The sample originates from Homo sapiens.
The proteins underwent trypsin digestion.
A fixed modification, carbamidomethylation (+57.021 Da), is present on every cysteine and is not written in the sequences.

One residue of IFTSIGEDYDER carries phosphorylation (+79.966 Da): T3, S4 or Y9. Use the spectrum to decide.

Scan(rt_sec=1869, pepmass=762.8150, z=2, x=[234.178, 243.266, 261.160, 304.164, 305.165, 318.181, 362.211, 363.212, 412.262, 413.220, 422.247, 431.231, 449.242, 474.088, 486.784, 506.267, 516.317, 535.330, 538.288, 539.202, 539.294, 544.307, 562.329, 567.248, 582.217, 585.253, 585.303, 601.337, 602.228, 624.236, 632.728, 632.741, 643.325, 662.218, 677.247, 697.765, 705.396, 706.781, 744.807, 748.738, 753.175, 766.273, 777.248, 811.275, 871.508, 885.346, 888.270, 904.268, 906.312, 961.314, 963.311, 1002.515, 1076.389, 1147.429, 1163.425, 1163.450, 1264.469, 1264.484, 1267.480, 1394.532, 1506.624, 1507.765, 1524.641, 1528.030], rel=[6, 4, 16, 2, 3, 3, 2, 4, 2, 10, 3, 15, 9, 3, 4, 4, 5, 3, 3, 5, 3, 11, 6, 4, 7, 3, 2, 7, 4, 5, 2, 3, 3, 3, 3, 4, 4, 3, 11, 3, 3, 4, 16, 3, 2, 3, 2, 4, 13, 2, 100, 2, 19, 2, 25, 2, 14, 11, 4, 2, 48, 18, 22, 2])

Compatible with y5 at 777.248, y7 at 963.311 and y8 at 1076.389: Y9. Not compatible: S4. ion(s): y7 at 963.311, y8 at 1076.389 and y9 at 1163.425 | fits: Y9 | does not fit: T3. The location is Y9: IFTSIGEDY[Phospho]DER.

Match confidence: 99%
Explained peaks: y2 at 304.16, y4 at 662.22, y5 at 777.25, y7 at 963.31, y8 at 1076.39, y9 at 1163.43, y9^2+ at 582.22, y10 at 1264.47, y10^2+ at 632.74, b2 at 261.16, b3 at 362.21, b4 at 449.24, b5 at 562.33, y6-H2O at 888.27, y10-NH3^2+ at 624.24, y11-NH3 at 1394.53, y11-NH3^2+ at 697.77, b4-H2O at 431.23, b5-H2O at 544.31, b6-H2O at 601.34, int. DY[Phospho]D at 474.09